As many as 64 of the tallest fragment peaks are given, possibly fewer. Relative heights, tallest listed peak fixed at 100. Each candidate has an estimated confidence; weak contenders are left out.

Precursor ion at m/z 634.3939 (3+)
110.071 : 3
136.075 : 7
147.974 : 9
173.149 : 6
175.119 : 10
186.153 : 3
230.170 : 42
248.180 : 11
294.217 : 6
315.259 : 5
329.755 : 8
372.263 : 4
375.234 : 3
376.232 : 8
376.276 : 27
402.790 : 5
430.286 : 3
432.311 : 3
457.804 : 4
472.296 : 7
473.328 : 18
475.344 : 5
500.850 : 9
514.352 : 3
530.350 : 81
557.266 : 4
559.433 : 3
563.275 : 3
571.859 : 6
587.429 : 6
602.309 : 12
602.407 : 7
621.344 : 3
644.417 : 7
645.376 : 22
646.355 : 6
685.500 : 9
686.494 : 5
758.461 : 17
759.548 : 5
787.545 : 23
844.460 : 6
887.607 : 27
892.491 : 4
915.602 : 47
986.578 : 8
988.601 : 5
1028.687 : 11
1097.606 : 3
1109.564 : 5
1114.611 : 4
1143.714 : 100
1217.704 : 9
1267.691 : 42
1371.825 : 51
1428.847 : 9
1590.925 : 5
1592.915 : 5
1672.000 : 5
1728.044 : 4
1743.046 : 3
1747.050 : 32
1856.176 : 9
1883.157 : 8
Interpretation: [+229.1629]-K[+229.1629]VTQLDLDGPK[+229.1629] (99%)
Mods: a TMT 6/10/11-plex tag on the N-terminus, a TMT 6/10/11-plex tag on K1 and a TMT 6/10/11-plex tag on K11
Calculated monoisotopic mass: 1900.1602 Da
Error: -0.2 ppm
Source protein: PDGFA associated protein 1 (PDAP1, A0A8C0NM52)
Taxon: Canis lupus
Marked peaks:
ion	m/z
y1	376.276
y2	473.328
y3	530.350
y4	645.376
y5	758.461
y7	986.578
b1	587.429
b1++	294.217
b2	686.494
b3	787.545
b4	915.602
b5	1028.687
b6	1143.714
b8	1371.825
b9	1428.847
y8-NH3	1097.606
a1	559.433
a3	759.548
a4	887.607
intact tag	230.170

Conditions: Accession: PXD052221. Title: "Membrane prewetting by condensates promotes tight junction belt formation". Sampled organism(s): Canis lupus familiaris. Sample conditions: strain: MDCK-II. Peptides were produced with trypsin as the protease. Source instrument: Orbitrap Fusion Lumos.